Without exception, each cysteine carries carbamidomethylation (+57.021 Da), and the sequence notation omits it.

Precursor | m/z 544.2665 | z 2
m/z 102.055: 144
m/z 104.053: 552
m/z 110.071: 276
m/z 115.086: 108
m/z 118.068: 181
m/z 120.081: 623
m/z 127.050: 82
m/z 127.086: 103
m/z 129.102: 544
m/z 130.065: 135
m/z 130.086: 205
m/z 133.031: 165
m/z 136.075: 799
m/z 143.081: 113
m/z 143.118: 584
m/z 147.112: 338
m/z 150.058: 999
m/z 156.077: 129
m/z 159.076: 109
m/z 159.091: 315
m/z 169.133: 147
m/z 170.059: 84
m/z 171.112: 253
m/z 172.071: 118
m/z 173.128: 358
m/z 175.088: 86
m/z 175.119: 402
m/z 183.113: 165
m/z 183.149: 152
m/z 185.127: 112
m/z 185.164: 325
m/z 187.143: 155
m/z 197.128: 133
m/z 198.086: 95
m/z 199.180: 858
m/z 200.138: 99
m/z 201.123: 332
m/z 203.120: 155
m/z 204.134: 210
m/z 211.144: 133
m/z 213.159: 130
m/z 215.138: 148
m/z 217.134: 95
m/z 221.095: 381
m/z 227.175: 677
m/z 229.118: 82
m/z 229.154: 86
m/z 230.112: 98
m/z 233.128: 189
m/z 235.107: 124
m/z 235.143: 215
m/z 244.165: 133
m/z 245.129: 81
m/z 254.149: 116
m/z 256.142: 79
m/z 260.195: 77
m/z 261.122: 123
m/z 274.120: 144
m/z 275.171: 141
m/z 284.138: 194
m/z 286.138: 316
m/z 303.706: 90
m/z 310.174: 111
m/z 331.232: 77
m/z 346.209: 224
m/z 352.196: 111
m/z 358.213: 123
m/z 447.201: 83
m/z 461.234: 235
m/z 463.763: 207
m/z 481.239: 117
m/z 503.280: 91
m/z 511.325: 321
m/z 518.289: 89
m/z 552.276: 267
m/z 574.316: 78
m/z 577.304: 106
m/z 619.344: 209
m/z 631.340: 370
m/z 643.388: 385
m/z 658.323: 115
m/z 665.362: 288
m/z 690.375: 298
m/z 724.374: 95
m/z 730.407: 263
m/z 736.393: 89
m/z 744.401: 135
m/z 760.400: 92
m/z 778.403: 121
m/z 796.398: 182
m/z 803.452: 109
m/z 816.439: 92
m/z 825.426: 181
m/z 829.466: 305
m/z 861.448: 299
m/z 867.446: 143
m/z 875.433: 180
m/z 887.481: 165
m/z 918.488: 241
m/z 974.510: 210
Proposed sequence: TIHEALMAAM [firm, 99%]
Formula: C46H78N12O14S2
Precursor error: -1.6 ppm
Intensity explained: 18%
Backbone bonds with an ion: 8 of 9
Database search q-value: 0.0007
Observed mass: 1086.518 Da
Specificity: one end was not made by the enzyme
Residues whose order the peaks leave open: T1-I2
Marked peaks: 150.058 = y1; 221.095 = y2; 215.138 = b2; 352.196 = b3; 481.239 = b4; 552.276 = b5; 665.362 = b6; 796.398 = b7; 274.120 = y3-H2O; 197.128 = b2-H2O; 187.143 = a2; 102.055 = Imm-E; 104.053 = Imm-M; 110.071 = Imm-H

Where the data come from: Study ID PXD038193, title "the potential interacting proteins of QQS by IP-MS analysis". The sample was prepared from Arabidopsis thaliana. The digest was prepared with trypsin. Instrument: LTQ, HCD.